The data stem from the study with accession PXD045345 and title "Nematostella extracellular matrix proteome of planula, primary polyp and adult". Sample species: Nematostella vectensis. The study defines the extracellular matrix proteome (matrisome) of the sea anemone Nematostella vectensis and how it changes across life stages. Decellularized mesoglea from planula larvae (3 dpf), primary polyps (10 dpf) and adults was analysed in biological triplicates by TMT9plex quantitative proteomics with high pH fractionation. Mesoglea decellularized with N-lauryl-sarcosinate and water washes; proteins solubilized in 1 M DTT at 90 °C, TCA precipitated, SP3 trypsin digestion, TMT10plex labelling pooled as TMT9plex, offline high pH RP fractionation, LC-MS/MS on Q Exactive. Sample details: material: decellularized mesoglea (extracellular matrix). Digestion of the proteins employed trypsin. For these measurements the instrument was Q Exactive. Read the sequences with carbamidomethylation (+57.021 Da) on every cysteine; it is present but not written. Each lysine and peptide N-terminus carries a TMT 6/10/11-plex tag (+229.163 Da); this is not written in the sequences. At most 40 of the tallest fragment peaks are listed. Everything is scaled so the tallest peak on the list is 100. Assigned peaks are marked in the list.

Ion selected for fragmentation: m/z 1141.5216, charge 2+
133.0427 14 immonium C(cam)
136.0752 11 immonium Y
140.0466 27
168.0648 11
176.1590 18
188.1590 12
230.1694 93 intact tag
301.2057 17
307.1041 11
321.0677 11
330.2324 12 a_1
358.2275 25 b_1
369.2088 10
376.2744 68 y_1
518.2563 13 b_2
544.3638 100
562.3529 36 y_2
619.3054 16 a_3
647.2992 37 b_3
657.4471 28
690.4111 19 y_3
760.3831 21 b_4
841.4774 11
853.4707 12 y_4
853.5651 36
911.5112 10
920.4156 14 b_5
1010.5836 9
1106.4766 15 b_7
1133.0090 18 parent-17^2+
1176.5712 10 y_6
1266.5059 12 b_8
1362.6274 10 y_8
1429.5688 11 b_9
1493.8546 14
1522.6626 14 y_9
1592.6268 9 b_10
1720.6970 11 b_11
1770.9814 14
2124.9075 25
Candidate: QCEICGECYYQWK
Probability correct: 0.99
PTMs: only the fixed ones
Formula: C94[13C]8H150N22[15N]2O29S3
Precursor mass error: -3.7 ppm
Intensity explained: 58%
Protein: Laminin subunit beta-1 (NEMVEDRAFT_v1g187372, A7S9X8)
Taxon: Nematostella vectensis
Observed mass: 2281.029 Da
Termini: one end was not made by the enzyme
Order taken from the database: G6-E7